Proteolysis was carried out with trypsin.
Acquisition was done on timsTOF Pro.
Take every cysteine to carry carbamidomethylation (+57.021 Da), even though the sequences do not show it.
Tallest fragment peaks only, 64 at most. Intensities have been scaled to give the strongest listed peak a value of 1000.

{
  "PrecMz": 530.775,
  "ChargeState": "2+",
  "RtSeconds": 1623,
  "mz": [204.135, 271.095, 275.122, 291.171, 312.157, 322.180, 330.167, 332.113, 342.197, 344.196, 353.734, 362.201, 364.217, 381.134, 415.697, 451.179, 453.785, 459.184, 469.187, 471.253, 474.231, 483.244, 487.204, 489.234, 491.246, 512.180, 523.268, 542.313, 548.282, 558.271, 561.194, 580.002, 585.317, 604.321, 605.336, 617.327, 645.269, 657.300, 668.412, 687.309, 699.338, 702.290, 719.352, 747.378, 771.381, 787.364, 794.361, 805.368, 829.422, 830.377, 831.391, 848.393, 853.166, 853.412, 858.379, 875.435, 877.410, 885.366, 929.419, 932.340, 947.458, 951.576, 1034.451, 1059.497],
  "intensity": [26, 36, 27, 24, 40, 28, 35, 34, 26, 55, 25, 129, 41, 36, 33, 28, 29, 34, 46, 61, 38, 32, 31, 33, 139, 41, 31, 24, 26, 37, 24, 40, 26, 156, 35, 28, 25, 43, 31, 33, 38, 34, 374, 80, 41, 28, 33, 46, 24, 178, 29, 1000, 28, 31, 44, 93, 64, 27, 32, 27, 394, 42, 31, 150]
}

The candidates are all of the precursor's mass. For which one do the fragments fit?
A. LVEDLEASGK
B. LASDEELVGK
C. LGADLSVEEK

A = LVEDLEASGK. Matched b and y fragment ions: 10 for A, 4 for B and 2 for C.

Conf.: firm, 99%
Fragment matches: 204.135 y2+; 291.171 y3+; 342.197 b3+; 344.196 y4-H2O+; 362.201 y4+; 415.697 y8-H2O++; 474.231 y9++; 491.246 y5+; 604.321 y6+; 699.338 b6+; 719.352 y7+; 830.377 y8-H2O+; 848.393 y8+; 947.458 y9+